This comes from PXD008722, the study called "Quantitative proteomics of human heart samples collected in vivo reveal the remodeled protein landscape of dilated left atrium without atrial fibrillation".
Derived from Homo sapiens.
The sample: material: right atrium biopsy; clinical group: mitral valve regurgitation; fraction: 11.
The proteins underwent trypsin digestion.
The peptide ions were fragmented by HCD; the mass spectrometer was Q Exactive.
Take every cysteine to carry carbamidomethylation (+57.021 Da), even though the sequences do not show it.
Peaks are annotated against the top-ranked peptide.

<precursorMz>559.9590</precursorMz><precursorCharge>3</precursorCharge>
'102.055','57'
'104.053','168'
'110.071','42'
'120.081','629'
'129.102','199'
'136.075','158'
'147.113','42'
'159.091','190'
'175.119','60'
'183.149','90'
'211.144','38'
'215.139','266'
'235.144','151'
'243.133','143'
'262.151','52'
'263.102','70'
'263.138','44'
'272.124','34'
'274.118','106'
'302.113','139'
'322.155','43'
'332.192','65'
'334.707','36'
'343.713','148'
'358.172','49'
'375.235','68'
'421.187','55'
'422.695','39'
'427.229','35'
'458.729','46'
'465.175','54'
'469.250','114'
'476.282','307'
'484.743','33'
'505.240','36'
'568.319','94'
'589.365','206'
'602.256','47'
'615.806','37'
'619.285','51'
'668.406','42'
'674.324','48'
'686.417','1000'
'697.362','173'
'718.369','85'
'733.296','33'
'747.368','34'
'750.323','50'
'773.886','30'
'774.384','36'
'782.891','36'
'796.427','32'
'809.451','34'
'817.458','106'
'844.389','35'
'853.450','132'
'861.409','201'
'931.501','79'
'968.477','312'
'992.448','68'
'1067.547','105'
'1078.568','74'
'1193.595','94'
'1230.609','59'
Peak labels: imm. M at 104.053; imm. F at 120.081; y(1) at 175.119; int PL-CO at 183.149; int PL at 211.144; a(2) at 215.139; b(2) at 243.133; y(2) at 262.151; int DF at 263.102; y(6)-H2O²⁺ at 334.707; y(6)²⁺ at 343.713; int GGKD at 358.172; y(3) at 375.235; b(8)-NH3²⁺ at 422.695; y(4) at 476.282; int KDFN at 505.240; y(5) at 589.365; y(6)-H2O at 668.406; y(6) at 686.417; y(13)²⁺ at 718.369; b(7) at 747.368; y(14)-H2O²⁺ at 773.886; y(14)-NH3²⁺ at 774.384; y(14)²⁺ at 782.891; y(7) at 817.458; b(8)-NH3 at 844.389; b(8) at 861.409; y(8) at 931.501; b(9) at 992.448; y(9) at 1078.568; y(10) at 1193.595
Peptide call: LQ[Deamidated]GGKDFNMPLTISR (99%)
Modified residues: deamidation on Q2 | Formula: C73H120N20O23S | Theoretical neutral mass: 1676.8556 Da | Mass error: -0.3 ppm | Protein match: LIM domain-binding protein 3 (LDB3, O75112) | Position in protein: 17-31 | Stretches of unproven order: G3-K5